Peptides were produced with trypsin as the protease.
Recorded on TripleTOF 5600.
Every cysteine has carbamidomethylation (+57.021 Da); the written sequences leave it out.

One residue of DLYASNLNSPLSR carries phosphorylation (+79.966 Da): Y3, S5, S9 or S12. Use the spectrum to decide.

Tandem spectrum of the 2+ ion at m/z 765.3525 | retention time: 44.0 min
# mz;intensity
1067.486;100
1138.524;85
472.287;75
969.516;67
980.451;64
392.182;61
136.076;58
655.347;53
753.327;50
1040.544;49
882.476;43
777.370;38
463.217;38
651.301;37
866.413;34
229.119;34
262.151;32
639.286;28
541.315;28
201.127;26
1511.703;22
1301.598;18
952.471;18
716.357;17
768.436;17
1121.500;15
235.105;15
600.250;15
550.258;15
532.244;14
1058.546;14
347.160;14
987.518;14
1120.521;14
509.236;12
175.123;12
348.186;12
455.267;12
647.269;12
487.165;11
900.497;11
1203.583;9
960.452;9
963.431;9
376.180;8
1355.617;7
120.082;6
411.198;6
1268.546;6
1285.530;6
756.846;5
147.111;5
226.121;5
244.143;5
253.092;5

The location is S9: DLYASNLNS[Phospho]PLSR. The assignment to S9 agrees with y2 at 262.151, y4 at 472.287 and b11 at 1268.546, while the assignment to S12 does not. The ion evidence from y6 at 753.327, b7 at 777.370 and y8 at 980.451 matches a modified S9 and not a modification on S5. A modification at S9 accounts for y8 at 980.451, y9 at 1067.486 and y10 at 1138.524, whereas one at Y3 does not.

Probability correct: 99%
What each peak is:
136.08 imm Y
201.13 a2
229.12 b2
235.11 int YA
244.14 y2-H2O
262.15 y2
392.18 b3
455.27 y4-NH3
463.22 b4
472.29 y4
532.24 b5-H2O
541.32 y5-H3PO4
550.26 b5
639.29 y5
647.27 b6-NH3
651.30 y11++
655.35 y6-H3PO4
716.36 precursor-H3PO4++
753.33 y6
756.85 precursor-NH3++
768.44 y7-H3PO4
777.37 b7
866.41 y7
882.48 y8-H3PO4
960.45 b9-H3PO4
963.43 y8-NH3
969.52 y9-H3PO4
980.45 y8
1040.54 y10-H3PO4
1067.49 y9
1120.52 y10-H2O
1121.50 y10-NH3
1138.52 y10
1268.55 b11
1301.60 y11